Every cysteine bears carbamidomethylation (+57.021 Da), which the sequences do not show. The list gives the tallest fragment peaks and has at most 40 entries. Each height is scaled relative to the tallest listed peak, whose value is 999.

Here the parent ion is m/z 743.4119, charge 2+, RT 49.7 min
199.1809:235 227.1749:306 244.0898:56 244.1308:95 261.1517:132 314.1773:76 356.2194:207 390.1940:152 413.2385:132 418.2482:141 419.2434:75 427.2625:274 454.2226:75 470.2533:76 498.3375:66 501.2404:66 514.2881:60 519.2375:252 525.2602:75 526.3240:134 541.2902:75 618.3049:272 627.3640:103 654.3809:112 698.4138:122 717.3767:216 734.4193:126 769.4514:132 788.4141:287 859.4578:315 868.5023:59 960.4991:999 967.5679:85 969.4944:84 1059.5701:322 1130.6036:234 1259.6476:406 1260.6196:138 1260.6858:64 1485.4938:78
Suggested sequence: LIEAVTAAVVEENK
Chance of being right: 0.99
PTMs: none | Elemental formula: C65H112N16O23 | Theoretical neutral mass: 1484.8086 Da | Intensity explained: 81% | Cleavages seen: 11 of 13 | Observed mass: 1484.809 Da
Annotated peaks: 199.1809 a2, 227.1749 b2, 244.1308 y2-17, 261.1517 y2, 356.2194 b3, 390.1940 y3, 413.2385 internal IEAV, 427.2625 b4, 519.2375 y4, 526.3240 b5, 618.3049 y5, 627.3640 b6, 698.4138 b7, 717.3767 y6, 734.4193 parent-18(2+), 769.4514 b8, 788.4141 y7, 859.4578 y8, 868.5023 b9, 960.4991 y9, 967.5679 b10, 1059.5701 y10, 1130.6036 y11, 1259.6476 y12

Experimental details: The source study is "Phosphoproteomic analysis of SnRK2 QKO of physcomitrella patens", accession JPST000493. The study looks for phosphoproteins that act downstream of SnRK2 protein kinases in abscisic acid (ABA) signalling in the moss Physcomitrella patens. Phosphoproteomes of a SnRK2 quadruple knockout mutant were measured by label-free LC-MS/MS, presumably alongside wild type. Experimental condition: organism: Physcomitrella patens. Enzyme: trypsin. Instrument | TripleTOF 5600.